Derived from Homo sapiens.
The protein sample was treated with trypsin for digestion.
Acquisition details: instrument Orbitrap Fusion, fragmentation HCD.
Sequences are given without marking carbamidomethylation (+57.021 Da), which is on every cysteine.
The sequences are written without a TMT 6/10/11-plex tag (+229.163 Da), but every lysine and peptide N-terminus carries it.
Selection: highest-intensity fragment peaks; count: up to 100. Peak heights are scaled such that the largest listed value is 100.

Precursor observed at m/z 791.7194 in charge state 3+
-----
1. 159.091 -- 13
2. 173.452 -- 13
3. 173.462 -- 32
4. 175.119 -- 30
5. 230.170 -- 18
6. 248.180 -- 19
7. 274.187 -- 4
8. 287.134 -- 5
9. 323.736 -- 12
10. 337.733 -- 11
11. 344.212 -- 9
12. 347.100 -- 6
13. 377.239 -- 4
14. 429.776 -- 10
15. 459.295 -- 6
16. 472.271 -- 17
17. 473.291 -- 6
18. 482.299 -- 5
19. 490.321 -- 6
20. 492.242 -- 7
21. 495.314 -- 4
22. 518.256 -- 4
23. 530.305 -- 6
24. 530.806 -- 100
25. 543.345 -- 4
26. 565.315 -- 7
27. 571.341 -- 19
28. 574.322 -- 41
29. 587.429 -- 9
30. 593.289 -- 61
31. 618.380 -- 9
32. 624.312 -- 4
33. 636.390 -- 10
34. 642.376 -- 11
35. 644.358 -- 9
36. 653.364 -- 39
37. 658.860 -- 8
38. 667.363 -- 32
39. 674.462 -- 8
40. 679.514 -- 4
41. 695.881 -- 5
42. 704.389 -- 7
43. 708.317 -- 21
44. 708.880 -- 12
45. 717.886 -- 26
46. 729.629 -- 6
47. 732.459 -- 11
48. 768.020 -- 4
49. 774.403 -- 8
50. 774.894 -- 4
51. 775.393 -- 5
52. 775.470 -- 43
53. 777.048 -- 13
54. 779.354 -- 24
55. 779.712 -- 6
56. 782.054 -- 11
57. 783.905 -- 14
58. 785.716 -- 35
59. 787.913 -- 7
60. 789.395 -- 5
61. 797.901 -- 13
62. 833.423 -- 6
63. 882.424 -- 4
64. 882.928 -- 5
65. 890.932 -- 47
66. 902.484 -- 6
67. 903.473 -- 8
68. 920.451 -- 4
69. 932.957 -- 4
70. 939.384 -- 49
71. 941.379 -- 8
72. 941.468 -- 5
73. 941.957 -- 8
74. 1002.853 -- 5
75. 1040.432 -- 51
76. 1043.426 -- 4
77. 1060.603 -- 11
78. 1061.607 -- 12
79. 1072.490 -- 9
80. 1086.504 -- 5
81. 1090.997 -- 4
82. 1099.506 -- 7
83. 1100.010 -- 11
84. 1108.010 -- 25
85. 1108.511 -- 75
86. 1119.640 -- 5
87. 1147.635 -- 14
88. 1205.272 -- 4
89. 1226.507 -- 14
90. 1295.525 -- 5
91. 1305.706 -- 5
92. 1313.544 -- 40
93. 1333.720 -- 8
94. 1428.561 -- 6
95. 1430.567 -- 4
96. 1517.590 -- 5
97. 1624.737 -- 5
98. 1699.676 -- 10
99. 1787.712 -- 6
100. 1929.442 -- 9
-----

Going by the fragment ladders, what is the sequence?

The precursor's neutral mass is 2372.136 Da, given m/z 791.7194 and charge 3+.

y ions: C-terminus first, starting mass water plus a proton (19.018):
y1 175.119: +156.101 = R
y(n) 492.242: +317.123 = tentatively M + W, order unknown
y(n) 593.289: +101.047 = T
y(n) 708.317: +115.028 = D
y(n) 779.354: +71.037 = A
y(n) 939.384: +160.030 = C(+57.02)
y(n) 1040.432: +101.048 = T
y(n) 1226.507: +186.075 = W
y(n) 1313.544: +87.037 = S
y(n) 1428.561: +115.017 = D
y(n) 1699.676: +271.115 = tentatively D + R, order unknown
MH+ minus the last y ion: 673.47 = tentatively K(+229.16) + S, after taking off the terminal +229.16, order unknown

b series (read from the N-terminus; start 1.007, a proton):
b1 587.429: +586.422 = K(+229.16) with the terminal +229.16
b2 674.462: +87.033 = S
b(n) 1060.603: +386.141 = a stretch that the mass alone does not identify
b(n) 1147.635: +87.032 = S
b(n) 1333.720: +186.085 = W

These singly charged ions give only part of the sequence: KS[271.115 Da]DSWTCADT[317.123 Da]R.

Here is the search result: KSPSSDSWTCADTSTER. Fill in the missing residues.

- PSS: calculated 271.117, observed 271.115
- STE: calculated 317.122, observed 317.123
Total: 2372.132 Da calculated, 2372.136 Da from the precursor.

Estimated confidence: near certain, 99%
Labelled peaks:
* 159.09 = immonium W
* 175.12 = y1
* 230.17 = intact tag
* 287.13 = y2-NH3
* 337.73 = b2(2+)
* 347.10 = int CAD
* 429.78 = b4(2+)
* 473.29 = b5(2+)
* 492.24 = y4
* 530.81 = b6(2+)
* 565.32 = b7-H2O(2+)
* 574.32 = b7(2+)
* 587.43 = b1
* 593.29 = y5
* 667.36 = b8(2+)
* 674.46 = b2
* 708.32 = y6
* 708.88 = b9-H2O(2+)
* 717.89 = b9(2+)
* 779.35 = y7
* 785.72 = precursor-H2O(3+)
* 789.40 = b10-NH3(2+)
* 797.90 = b10(2+)
* 833.42 = b11(2+)
* 882.42 = b12-NH3(2+)
* 882.93 = b12-NH3(2+) 13C
* 890.93 = b12(2+)
* 939.38 = y8
* 1040.43 = y9
* 1060.60 = b6
* 1061.61 = b6 13C
* 1100.01 = b16(2+)
* 1119.64 = a7
* 1147.64 = b7
* 1226.51 = y10
* 1295.53 = y11-H2O
* 1313.54 = y11
* 1333.72 = b8
* 1428.56 = y12
* 1699.68 = y15